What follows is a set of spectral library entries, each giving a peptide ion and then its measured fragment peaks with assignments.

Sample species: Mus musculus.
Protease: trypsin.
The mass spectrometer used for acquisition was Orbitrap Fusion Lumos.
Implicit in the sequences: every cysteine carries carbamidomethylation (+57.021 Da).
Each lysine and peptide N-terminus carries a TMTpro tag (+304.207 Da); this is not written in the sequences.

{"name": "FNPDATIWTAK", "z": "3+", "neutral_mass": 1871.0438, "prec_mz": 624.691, "msms": [[566.328, 100, "b2"], [159.093, 45, "imm. W"], [522.360, 40, "y2"], [451.322, 39, "y1"], [932.482, 36, "b6-H2O"], [778.409, 29, "b4"], [809.485, 26, "y4"], [950.501, 25, "b6"], [452.282, 22, "b1"], [213.088, 20, "internal-PD"], [849.443, 18, "b5"], [567.325, 17], [305.216, 15, "intact tag"], [389.706, 13], [230.172, 10], [284.125, 9, "internal-PDA"], [906.473, 9], [538.338, 8, "a2"], [381.197, 8], [367.161, 7], [466.747, 7], [375.711, 6], [349.153, 6], [565.336, 6], [120.082, 5, "imm. F"], [646.414, 5], [388.292, 4], [136.076, 4], [821.451, 4, "a5"], [102.056, 4], [187.145, 4], [170.062, 4], [332.197, 4], [185.094, 4, "internal-PD-CO"], [271.109, 4], [155.082, 4], [622.363, 3], [418.302, 3], [815.771, 3], [260.141, 3], [425.229, 3], [433.034, 3], [171.312, 3], [424.291, 3, "a1"], [175.120, 3], [420.245, 3], [264.897, 3], [189.036, 3], [115.100, 3], [161.603, 2]]}
Match confidence: firm

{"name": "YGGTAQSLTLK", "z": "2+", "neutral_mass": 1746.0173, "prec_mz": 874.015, "msms": [[230.171, 100], [451.321, 91, "y1"], [305.215, 74, "intact tag"], [1591.934, 71], [418.302, 65], [468.280, 58, "b1"], [882.468, 52, "b6"], [538.353, 49], [1590.971, 49], [773.531, 46], [665.459, 40, "y3"], [683.372, 38, "b4"], [564.401, 38, "y2"], [754.407, 38, "b5"], [1183.636, 36, "b9"], [531.385, 35], [969.506, 35, "b7"], [609.391, 33], [1082.586, 32, "b8"], [865.566, 30, "y5"], [772.527, 30], [110.072, 29], [440.286, 28, "a1"], [1000.664, 28], [645.476, 25], [778.541, 25, "y4"], [746.451, 24], [388.290, 23], [644.472, 22], [390.307, 22], [857.490, 20], [582.325, 18, "b3"], [1573.911, 17], [1279.752, 16, "y10"], [975.593, 16], [1585.915, 15], [173.150, 15], [871.586, 15], [1296.730, 14, "b10"], [233.181, 14], [951.491, 14, "b7-H2O"], [525.294, 14, "b2"], [1054.617, 13], [1165.631, 13, "b9-H2O"], [976.572, 11], [859.491, 11], [858.508, 11], [889.601, 11], [101.072, 11, "imm. Q"], [710.401, 11], [726.402, 10], [1590.049, 10], [485.310, 8], [259.539, 8], [459.535, 8]]}
Match confidence: good

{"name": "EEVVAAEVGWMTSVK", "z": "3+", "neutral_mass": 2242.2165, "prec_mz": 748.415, "msms": [[752.429, 100], [681.392, 72], [451.322, 51, "y1"], [120.081, 45], [534.321, 43], [159.092, 38, "imm. W"], [865.509, 34], [662.367, 29, "b3"], [761.448, 25, "b4"], [481.279, 24], [136.076, 23], [197.130, 23], [230.172, 21], [376.719, 20], [110.072, 20], [285.157, 19], [832.483, 17, "b5"], [341.200, 17], [169.135, 17], [101.072, 16], [416.743, 16], [637.425, 16, "y3"], [1032.561, 15, "b7"], [305.216, 15, "intact tag"], [738.469, 15, "y4"], [903.513, 15, "b6"], [993.576, 15], [381.224, 13], [653.396, 12], [258.111, 12], [1340.779, 12], [550.393, 12, "y2"], [463.289, 11], [563.304, 11, "b2"], [323.227, 11], [410.242, 10], [242.151, 10, "internal-VAA"], [376.257, 10], [214.119, 10], [433.261, 10], [1122.627, 9], [1250.655, 9], [241.083, 9], [1188.644, 8, "b9"], [592.296, 8], [904.532, 8], [680.391, 8], [663.379, 8], [296.197, 7], [751.427, 7], [552.354, 7], [175.119, 7], [533.319, 7], [1341.757, 7], [561.815, 6], [418.299, 6], [1352.679, 6], [185.129, 6], [831.471, 6], [724.439, 6], [368.156, 5], [157.135, 5], [104.053, 5, "imm. M"], [101.416, 5]]}
Match confidence: firm

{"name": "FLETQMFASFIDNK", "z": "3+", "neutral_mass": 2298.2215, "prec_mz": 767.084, "msms": [[774.472, 100], [661.387, 81], [937.535, 72], [136.076, 47], [120.081, 35, "imm. F"], [387.740, 26], [548.303, 23], [1050.618, 20], [923.519, 17, "b5"], [694.416, 15, "b3"], [331.197, 12], [469.271, 11], [305.215, 10, "intact tag"], [243.136, 9], [780.433, 9], [680.390, 9, "y3"], [101.072, 9, "imm. Q"], [240.099, 9], [230.172, 8], [565.369, 8, "b2"], [420.245, 8], [633.387, 8], [583.317, 8], [452.281, 8, "b1"], [104.053, 8, "imm. M"], [697.388, 7], [110.072, 7], [249.163, 7], [1054.550, 7, "b6"], [810.415, 7], [277.156, 7], [102.056, 7, "imm. E"], [451.322, 6, "y1"], [879.492, 6], [227.177, 6], [909.546, 6], [175.120, 6], [199.182, 6], [779.429, 5], [258.110, 5], [388.292, 4], [662.379, 4, "y3-H2O"], [215.140, 4], [681.367, 4], [371.196, 4], [746.491, 4], [777.446, 4, "b4-H2O"], [793.481, 4, "y4"], [242.149, 4], [696.391, 4], [746.383, 4], [773.494, 3], [101.224, 3]]}
Match confidence: firm

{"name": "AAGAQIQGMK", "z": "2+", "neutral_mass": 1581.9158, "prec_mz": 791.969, "msms": [[703.411, 100, "b5"], [376.253, 78, "b1"], [230.172, 74], [451.324, 67, "y1"], [639.385, 57, "y3"], [1427.834, 48], [816.496, 48, "b6"], [305.215, 42, "intact tag"], [880.542, 41, "y5"], [1428.807, 39], [944.553, 37, "b7"], [582.372, 34, "y2"], [348.258, 33, "a1"], [504.317, 32, "b3"], [618.908, 30], [1110.998, 28], [767.437, 27, "y4"], [575.356, 27, "b4"], [114.233, 25], [206.759, 24], [255.687, 23], [149.885, 23]]}
Match confidence: firm